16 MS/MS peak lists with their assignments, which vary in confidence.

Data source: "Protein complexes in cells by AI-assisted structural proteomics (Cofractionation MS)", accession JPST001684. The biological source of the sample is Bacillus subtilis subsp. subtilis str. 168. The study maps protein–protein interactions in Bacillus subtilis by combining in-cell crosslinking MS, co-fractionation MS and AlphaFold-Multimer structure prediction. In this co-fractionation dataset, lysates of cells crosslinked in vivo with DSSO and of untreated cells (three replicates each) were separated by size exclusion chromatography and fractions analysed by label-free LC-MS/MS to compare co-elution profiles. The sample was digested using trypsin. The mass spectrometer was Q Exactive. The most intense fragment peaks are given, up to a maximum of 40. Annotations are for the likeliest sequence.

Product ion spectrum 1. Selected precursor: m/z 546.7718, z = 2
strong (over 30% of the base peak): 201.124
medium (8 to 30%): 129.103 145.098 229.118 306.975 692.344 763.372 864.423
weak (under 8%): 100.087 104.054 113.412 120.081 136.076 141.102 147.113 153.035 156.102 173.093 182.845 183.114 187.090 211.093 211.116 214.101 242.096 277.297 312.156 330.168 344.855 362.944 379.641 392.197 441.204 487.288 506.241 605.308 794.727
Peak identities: 147.11 y1, 392.20 y3, 506.24 y4, 605.31 y5, 692.34 y6, 763.37 y7, 864.42 y8, 229.12 b2, 330.17 b3, 129.10 y1-H2O, 312.16 b3-H2O, 201.12 a2, 145.10 internal-TA-CO, 173.09 internal-TA
Potential peptides:
1. DITASVNC[+71.0371]AK, 90%

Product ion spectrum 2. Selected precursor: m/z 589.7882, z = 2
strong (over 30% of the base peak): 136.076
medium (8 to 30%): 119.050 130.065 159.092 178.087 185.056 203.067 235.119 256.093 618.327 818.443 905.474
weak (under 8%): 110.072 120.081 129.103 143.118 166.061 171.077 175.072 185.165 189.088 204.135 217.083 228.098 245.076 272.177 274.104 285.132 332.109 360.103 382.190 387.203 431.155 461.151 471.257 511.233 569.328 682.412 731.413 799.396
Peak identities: 204.14 y2, 471.26 y5, 618.33 y6, 731.41 y7, 818.44 y8, 905.47 y9, 203.07 b2, 274.10 b3, 129.10 y1-H2O, 185.06 b2-H2O, 256.09 b3-H2O, 175.07 a2, 120.08 F immonium
Potential peptides:
1. DSASSIFN[Ammonia-loss]GIGK, 70%

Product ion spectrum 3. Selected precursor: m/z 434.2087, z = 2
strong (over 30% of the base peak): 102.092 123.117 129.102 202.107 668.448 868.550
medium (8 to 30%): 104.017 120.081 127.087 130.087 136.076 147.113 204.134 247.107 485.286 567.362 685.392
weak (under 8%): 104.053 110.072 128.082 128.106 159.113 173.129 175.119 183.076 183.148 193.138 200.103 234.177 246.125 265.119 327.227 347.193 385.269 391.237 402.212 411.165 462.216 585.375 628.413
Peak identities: 147.11 y1, 204.13 y2, 347.19 y3, 462.22 y4, 129.10 y1-H2O, 130.09 y1-NH3, 265.12 a2, 136.08 Y immonium
Potential peptides:
1. EYIDE[Methyl]GK, 40%

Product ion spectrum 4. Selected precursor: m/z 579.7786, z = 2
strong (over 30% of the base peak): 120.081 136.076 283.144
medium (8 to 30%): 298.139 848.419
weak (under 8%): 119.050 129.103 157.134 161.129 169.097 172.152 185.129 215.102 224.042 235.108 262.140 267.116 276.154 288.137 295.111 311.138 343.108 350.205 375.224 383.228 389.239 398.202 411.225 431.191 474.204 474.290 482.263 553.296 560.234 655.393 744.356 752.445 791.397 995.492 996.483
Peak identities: no assignments
Potential peptides: unknown

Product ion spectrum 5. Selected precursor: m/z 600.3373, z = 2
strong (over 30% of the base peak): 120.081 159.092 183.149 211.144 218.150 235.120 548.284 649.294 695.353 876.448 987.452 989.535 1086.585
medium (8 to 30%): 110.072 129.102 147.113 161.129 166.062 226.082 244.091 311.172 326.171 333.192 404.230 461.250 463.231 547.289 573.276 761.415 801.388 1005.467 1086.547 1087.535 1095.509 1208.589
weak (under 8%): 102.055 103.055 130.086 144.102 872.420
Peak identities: 147.11 y1, 333.19 y2, 547.29 y4, 761.42 y6, 876.45 y7, 989.54 y8, 1086.59 y9, 211.14 b2, 129.10 y1-H2O, 130.09 y1-NH3, 183.15 a2, 326.17 internal-PID, 159.09 W immonium
Potential peptides:
1. LPIDTIAE[Methyl]WK, 85%
Calculated mass: 1198.6598 Da
Explained intensity: 36%
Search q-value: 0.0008

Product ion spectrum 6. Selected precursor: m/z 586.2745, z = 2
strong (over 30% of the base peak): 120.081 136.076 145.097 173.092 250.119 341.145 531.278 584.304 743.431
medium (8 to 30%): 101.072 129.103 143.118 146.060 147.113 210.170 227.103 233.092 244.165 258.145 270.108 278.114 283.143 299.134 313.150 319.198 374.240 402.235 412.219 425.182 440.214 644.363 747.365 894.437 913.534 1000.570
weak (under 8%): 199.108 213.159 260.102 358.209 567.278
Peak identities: no assignments
Potential peptides: no reliable match

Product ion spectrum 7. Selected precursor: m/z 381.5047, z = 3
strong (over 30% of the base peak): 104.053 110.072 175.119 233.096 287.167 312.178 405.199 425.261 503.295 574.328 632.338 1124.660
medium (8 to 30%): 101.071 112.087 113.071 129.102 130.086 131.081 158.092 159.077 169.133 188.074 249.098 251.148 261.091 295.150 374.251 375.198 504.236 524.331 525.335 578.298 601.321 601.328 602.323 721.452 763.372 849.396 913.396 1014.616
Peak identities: 578.30 y4, 913.40 y7, 159.08 b2, 129.10 y1-H2O, 130.09 y1-NH3, 849.40 y7-CH4SO, 131.08 a2, 104.05 M immonium
Potential peptides:
1. TGAGM[+15.9949]MD[+14.0157]C[+71.0371]KK, 25%
2. TGAGMM[+15.9949]DC[+71.0371]K[+14.0157]K, 10%
The site of the modification is ambiguous.

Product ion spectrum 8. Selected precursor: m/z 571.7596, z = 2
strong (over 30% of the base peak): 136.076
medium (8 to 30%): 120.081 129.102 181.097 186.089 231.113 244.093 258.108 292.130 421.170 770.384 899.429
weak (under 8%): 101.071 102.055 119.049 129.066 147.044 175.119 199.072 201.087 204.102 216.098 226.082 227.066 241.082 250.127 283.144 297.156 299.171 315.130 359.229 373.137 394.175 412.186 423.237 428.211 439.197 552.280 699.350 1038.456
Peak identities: 175.12 y1, 552.28 y4, 699.35 y5, 770.38 y6, 899.43 y7, 244.09 b2, 373.14 b3, 226.08 b2-H2O, 227.07 b2-NH3, 216.10 a2, 201.09 internal-EA, 102.06 E immonium, 120.08 F immonium, 136.08 Y immonium
Potential peptides:
1. NEEAFE[Methyl]YAR, 60%
2. NEEAFEYAR[Methyl], 15%
The site of the modification is ambiguous.

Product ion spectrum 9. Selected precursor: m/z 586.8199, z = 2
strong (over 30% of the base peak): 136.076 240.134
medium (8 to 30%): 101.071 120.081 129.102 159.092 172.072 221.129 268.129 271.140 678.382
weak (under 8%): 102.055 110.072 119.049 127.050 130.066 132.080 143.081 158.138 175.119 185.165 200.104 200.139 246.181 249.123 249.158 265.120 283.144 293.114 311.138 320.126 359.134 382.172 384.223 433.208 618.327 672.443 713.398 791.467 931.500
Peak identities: 246.18 y2, 678.38 y6, 791.47 y7, 172.07 b2, 382.17 b4, 129.10 y1-H2O, 268.13 b3-NH3, 120.08 F immonium
Potential peptides:
1. NGIN[Ammonia-loss]IGFDLVK, 30%
2. N[Ammonia-loss]GINIGFDLVK, 5%
The site of the modification is ambiguous.

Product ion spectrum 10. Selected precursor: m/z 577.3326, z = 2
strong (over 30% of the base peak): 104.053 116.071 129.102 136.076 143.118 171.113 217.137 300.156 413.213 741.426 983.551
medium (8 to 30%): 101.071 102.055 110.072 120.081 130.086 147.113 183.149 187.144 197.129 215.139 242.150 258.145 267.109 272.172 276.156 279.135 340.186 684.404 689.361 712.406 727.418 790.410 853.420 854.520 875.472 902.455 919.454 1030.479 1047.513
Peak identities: no assignments
Potential peptides: no reliable match

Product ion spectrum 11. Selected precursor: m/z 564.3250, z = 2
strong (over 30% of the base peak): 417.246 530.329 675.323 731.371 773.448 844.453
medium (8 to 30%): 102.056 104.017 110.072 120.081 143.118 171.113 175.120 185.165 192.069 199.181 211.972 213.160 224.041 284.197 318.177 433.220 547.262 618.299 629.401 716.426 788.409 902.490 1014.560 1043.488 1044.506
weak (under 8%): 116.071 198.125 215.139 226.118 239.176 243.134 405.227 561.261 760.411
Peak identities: 175.12 y1, 561.26 y4, 731.37 y6, 844.45 y7, 1014.56 y9, 171.11 b2, 284.20 b3, 143.12 a2, 102.06 E immonium
Potential peptides:
1. IGLLGLEE[Methyl]NR, 45%
2. IGLLGLE[Methyl]ENR, 45%
The site of the modification is ambiguous.

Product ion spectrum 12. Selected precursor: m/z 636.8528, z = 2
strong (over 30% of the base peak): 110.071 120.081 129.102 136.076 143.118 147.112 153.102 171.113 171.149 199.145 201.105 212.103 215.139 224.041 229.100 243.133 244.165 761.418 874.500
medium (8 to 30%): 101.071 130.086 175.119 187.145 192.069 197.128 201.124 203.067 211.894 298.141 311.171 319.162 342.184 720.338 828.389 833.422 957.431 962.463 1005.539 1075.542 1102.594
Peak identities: 147.11 y1, 244.17 y2, 761.42 y6, 874.50 y7, 1005.54 y8, 1102.59 y9, 171.11 b2, 129.10 y1-H2O, 130.09 y1-NH3, 153.10 b2-H2O, 143.12 a2, 342.18 internal-PMI, 101.07 Q immonium, 120.08 F immonium
Potential peptides:
1. AVPMIE[Methyl]VFQPK, 85%
Calculated mass: 1271.6948 Da
Explained intensity: 40%
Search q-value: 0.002

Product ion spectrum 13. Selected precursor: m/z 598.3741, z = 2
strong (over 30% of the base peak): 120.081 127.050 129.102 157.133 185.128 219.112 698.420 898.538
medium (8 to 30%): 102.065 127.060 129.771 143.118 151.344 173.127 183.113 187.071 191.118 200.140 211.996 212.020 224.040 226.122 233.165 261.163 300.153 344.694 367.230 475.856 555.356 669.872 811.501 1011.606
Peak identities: 555.36 y5, 698.42 y6, 811.50 y7, 898.54 y8, 1011.61 y9, 185.13 b2, 367.23 b4-H2O, 157.13 a2
Potential peptides:
1. AILSLE[Methyl]APVLR, 90%
Calculated mass: 1194.7336 Da
Explained intensity: 36%
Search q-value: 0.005

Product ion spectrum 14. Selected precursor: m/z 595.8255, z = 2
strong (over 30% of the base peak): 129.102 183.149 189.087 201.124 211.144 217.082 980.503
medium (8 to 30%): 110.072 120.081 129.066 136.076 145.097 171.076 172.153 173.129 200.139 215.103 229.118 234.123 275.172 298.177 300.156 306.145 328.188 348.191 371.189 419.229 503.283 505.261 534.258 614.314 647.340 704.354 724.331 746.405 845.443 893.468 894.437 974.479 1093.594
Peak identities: 275.17 y3, 505.26 y5, 746.41 y7, 893.47 y8, 980.50 y9, 1093.59 y10, 211.14 b2, 298.18 b3, 129.10 y1-H2O, 200.14 y2-H2O, 201.12 y2-NH3, 183.15 a2, 348.19 internal-LSF, 120.08 F immonium
Potential peptides:
1. PLSFLQTEGAK, 99%
Calculated mass: 1189.6343 Da
Explained intensity: 49%
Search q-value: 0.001

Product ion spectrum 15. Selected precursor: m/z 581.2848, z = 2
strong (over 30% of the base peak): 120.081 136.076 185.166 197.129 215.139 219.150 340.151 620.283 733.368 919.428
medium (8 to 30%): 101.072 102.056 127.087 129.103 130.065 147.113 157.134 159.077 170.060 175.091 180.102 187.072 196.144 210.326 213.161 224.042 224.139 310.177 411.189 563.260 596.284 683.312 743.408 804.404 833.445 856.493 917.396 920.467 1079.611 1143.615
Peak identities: 563.26 y5, 620.28 y6, 733.37 y7, 804.40 y8, 919.43 y9, 340.15 b3-H2O, 411.19 b4-H2O, 102.06 a1, 215.14 a2
Potential peptides:
1. EIDALGGE[Methyl]MGR, 75%
2. EIDALGGEMGR[Methyl], 5%
The site of the modification is ambiguous.

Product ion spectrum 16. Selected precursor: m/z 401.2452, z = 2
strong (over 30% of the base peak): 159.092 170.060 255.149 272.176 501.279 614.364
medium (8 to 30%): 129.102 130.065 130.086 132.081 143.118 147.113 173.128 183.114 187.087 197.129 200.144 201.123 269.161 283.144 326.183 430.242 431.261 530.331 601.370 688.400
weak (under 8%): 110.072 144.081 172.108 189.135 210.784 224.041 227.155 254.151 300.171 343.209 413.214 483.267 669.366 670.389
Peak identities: 189.14 y1, 431.26 y3, 530.33 y4, 601.37 y5, 688.40 y6, 201.12 b2, 172.11 y1-NH3, 300.17 y2-H2O, 670.39 y6-H2O, 183.11 b2-H2O, 254.15 b3-H2O, 173.13 a2
Potential peptides:
1. LSAVLER[Methyl], 75%
2. LSAVLE[Methyl]R, 15%
The site of the modification is ambiguous.